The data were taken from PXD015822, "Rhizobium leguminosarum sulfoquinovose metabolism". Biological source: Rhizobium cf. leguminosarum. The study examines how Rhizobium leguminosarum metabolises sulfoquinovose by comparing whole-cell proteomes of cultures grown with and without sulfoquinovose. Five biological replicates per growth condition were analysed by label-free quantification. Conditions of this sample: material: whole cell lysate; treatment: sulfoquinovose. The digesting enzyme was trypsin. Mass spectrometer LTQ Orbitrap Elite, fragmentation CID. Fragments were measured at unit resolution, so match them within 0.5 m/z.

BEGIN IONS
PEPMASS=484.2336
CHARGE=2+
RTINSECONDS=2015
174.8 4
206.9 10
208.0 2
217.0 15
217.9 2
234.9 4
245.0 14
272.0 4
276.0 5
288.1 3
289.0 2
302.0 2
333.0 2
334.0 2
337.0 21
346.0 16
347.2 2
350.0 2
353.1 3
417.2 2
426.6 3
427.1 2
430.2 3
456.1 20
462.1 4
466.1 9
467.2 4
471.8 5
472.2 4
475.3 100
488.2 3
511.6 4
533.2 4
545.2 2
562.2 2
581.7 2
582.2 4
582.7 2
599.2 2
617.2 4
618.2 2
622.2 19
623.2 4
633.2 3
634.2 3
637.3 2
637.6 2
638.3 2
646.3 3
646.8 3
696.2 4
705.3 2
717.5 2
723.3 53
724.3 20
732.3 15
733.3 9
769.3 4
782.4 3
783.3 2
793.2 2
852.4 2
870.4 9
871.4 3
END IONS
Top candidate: PFTFEGNR
Confidence in the match: very strong, 99%
Also possible: none found
Mods: none
Formula: C44H62N12O13
Backbone bonds with an ion: 2 of 7
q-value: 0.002
Order not shown by the fragments: T3-R8
Peak labels:
y6 723.3
y6 iso1 724.3
y5 or b5 622.2
y3 or b3 346.0
a2 217.0
b2 245.0
y7 870.4
y2-NH3 272.0
y7 iso1 871.4
y6-H2O 705.3